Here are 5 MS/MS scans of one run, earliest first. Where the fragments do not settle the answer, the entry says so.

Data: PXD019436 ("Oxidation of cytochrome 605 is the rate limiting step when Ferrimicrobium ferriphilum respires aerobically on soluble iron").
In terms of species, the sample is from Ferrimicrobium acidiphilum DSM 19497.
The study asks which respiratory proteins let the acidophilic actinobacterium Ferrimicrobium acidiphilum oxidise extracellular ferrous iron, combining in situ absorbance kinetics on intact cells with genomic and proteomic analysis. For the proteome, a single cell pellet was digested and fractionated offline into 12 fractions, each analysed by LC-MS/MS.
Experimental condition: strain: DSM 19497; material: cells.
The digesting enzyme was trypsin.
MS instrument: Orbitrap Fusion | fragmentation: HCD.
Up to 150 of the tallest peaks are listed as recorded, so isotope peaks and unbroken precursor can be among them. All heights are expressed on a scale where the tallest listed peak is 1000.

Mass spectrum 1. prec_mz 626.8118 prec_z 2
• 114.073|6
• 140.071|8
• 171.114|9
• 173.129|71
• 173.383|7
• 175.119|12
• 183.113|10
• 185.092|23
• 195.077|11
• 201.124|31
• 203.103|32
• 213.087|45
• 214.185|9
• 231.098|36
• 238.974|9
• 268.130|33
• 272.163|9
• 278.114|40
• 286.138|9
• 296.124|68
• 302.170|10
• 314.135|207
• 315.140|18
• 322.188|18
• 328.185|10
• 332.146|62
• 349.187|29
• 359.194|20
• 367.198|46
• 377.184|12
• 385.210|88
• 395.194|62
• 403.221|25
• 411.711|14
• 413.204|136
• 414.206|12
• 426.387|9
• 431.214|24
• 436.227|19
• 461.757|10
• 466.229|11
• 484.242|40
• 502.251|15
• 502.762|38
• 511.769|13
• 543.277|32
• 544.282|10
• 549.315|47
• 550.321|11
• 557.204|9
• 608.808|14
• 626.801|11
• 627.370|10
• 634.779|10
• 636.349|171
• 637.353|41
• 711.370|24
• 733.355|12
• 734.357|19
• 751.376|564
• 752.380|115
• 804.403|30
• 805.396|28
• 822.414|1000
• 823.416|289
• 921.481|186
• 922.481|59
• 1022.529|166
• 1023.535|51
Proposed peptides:
1. ETTVAN(deam)SLNFR (confidence 0.99)
Explained intensity: 84%
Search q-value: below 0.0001
Order taken from the database: E1-T2
Annotated peaks: y7 822.41; y6 751.38; y7 isotope 823.42; b3-H2O 314.14; y8 921.48; y5 636.35; y9 1022.53; b4-H2O 413.20; y6 isotope 752.38; TV-CO internal 173.13; b3 332.15; y8 isotope 922.48; y9 isotope 1023.54; y4 549.32; b2-H2O 213.09; y5 isotope 637.35; b5-H2O 484.24; y9-H2O++ 502.76; b2 231.10; a2 203.10; TV internal 201.12; y7-H2O 804.40; a4 403.22; b4 431.21; y3 436.23; y2 322.19; b3-H2O isotope 315.14; b5 502.25; y7++ 411.71; y9++ 511.77; y1 175.12; b4-H2O isotope 414.21; y4 isotope 550.32; TV-H2O internal 183.11; TTV internal 302.17; TVA internal 272.16; VA internal 171.11; VAN(deam) internal 286.14

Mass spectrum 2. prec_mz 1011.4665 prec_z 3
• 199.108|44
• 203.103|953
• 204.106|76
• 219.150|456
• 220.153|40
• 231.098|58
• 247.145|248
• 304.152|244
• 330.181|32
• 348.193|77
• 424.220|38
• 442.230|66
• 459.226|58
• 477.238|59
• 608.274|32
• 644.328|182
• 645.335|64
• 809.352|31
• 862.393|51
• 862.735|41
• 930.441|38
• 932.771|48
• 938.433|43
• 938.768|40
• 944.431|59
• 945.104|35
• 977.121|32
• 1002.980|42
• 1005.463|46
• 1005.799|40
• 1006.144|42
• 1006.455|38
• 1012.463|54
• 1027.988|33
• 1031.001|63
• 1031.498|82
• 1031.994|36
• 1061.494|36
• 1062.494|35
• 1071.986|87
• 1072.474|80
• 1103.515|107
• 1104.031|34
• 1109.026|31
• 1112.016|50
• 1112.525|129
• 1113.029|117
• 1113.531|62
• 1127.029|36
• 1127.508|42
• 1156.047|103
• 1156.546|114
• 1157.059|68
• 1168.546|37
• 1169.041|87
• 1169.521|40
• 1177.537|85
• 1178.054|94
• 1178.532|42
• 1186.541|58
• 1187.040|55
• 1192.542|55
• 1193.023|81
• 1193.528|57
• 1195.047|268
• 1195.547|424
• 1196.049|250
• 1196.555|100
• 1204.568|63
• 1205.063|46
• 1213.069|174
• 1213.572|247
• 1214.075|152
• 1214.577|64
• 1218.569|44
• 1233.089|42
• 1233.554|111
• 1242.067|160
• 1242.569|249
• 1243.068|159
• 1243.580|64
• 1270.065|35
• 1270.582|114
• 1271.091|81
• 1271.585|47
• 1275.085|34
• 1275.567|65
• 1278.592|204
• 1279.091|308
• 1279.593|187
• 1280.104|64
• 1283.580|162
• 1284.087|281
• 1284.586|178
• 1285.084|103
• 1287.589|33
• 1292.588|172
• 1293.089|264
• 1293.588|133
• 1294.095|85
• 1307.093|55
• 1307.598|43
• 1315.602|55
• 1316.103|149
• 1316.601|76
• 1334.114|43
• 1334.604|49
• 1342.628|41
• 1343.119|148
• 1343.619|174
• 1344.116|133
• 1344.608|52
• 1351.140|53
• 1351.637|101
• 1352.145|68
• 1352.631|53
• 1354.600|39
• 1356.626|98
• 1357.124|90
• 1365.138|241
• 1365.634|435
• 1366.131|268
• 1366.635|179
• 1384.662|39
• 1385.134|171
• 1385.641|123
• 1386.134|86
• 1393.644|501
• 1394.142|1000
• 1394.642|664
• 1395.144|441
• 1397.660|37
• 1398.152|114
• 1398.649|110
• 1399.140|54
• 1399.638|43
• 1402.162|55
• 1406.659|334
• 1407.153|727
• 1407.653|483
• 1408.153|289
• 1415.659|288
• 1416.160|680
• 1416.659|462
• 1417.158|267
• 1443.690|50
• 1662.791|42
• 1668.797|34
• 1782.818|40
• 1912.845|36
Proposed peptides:
1. FVTEMNSYAQSLGLHHTHYGDPSGVTPS (confidence 0.90)
Explained intensity: 74%
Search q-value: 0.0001
Order taken from the database: F1-V2, A9-H15, H16-Y19, G20-D21, P22-G24, P27-S28
Annotated peaks: y26++ isotope 1394.14; y2 203.10; b26-NH3++ 1407.15; b26++ isotope 1416.16; y26++ 2nd isotope 1394.64; y26++ 1393.64; b26-NH3++ isotope 1407.65; b26++ 2nd isotope 1416.66; a2 219.15; y26++ 3rd isotope 1395.14; b25++ isotope 1365.63; b21++ isotope 1195.55; b26-H2O++ 1406.66; y24++ isotope 1279.09; b26-NH3++ 2nd isotope 1408.15; b26++ 1415.66; b25++ 2nd isotope 1366.13; b21++ 1195.05; b26++ 3rd isotope 1417.16; b21++ 2nd isotope 1196.05; b2 247.15; y23++ isotope 1213.57; y3 304.15; b25++ 1365.14; y24++ 1278.59; y24++ 2nd isotope 1279.59; y7 644.33; b25++ 3rd isotope 1366.64; y23++ 1213.07; y25++ isotope 1343.62; y26-NH3++ 1385.13; y23++ 2nd isotope 1214.08; b24++ isotope 1316.10; y25++ 1343.12; y25++ 2nd isotope 1344.12; y21++ 1112.53; y26-NH3++ isotope 1385.64; y21++ isotope 1113.03; y22++ isotope 1156.55; y21-H2O++ 1103.52; y22++ 1156.05; b21++ 3rd isotope 1196.56; b25-NH3++ 1356.63; b25-NH3++ isotope 1357.12; y26-NH3++ 2nd isotope 1386.13; y20++ isotope 1031.50; b3 348.19; y2 isotope 204.11; b24++ 2nd isotope 1316.60; y5-H2O 442.23; y23++ 3rd isotope 1214.58; y24++ 3rd isotope 1280.10; y7 isotope 645.34; y20++ 1031.00; y23-NH3++ 1204.57; y21++ 2nd isotope 1113.53; b4 477.24; b4-H2O 459.23; b21-NH3++ 1186.54; TE internal 231.10; b24-NH3++ 1307.09; b24++ 1315.60; b21-NH3++ isotope 1187.04; y25++ 3rd isotope 1344.61; p-H2O+++ 1005.46; y23-NH3++ isotope 1205.06; TP internal 199.11; b24-NH3++ isotope 1307.60; y25-H2O++ 1334.11; p-H2O+++ isotope 1005.80; a2 isotope 220.15; y13 1354.60; y20++ 2nd isotope 1031.99; y24-NH3++ 1270.07; y21-NH3++ 1104.03; b5 608.27; b3-H2O 330.18; b7 809.35; b19++ 1109.03

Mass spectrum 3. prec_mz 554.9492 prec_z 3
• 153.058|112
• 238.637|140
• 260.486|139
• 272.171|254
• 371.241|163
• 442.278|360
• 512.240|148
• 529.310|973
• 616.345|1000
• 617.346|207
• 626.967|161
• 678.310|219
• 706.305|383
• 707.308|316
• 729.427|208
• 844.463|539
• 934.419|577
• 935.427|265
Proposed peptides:
1. FAN(deam)GSEVLDLSSAVPR (confidence 0.90)
Explained intensity: 89%
Order taken from the database: F1-V7, P15-R16
Annotated peaks: y6 616.35; y5 529.31; b9 934.42; y8 844.46; b7 706.31; y4 442.28; b7 isotope 707.31; b9 isotope 935.43; y2 272.17; a7 678.31; y7 729.43; y6 isotope 617.35; y3 371.24

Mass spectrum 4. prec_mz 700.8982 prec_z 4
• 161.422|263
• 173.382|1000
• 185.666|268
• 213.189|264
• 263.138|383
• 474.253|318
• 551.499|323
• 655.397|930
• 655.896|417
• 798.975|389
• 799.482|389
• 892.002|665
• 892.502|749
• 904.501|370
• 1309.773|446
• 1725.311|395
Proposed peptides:
1. VYLFGPGVALGESSIPAVVAVLEDLRK via the M+1 peak (confidence 0.60)
2. something else (confidence 0.40)
Annotated peaks: y12++ 655.40; y17++ isotope 892.50; y17++ 892.00; y12 1309.77; y12++ isotope 655.90; y15++ 798.98; y15++ isotope 799.48; b2 263.14; b9 904.50

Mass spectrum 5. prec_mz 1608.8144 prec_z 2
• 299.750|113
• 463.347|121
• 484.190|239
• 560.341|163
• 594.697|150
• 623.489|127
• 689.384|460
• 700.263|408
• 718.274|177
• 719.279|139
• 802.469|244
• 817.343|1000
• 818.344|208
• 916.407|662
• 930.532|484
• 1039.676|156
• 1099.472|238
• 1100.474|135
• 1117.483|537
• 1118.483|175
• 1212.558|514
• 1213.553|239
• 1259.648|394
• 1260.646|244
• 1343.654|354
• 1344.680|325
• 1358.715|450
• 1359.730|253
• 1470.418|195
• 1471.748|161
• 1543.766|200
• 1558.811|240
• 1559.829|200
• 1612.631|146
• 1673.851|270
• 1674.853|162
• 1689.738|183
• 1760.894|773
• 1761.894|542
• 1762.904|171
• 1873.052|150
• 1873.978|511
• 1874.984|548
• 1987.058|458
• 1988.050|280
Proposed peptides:
1. C(pyrocam)SISASEVVNSIILSDSIVDDVGAIEGSVIGK (confidence 0.35)
2. something else (confidence 0.65)
Annotated peaks: b8 817.34; y18 1760.89; b9 916.41; y19 isotope 1874.98; y18 isotope 1761.89; b11 1117.48; b12-H2O 1212.56; y19 1873.98; y10 930.53; y7 689.38; y20 1987.06; y14 1358.72; b7-H2O 700.26; y13 1259.65; b13 1343.65; y20 isotope 1988.05; y17 1673.85; y8 802.47; y13 isotope 1260.65; b5-H2O 484.19; b12-H2O isotope 1213.55; b11-H2O 1099.47; b8 isotope 818.34; b15 1543.77; b7 718.27; b11 isotope 1118.48; y18 2nd isotope 1762.90; y6 560.34; y17 isotope 1674.85; b7 isotope 719.28; b11-H2O isotope 1100.47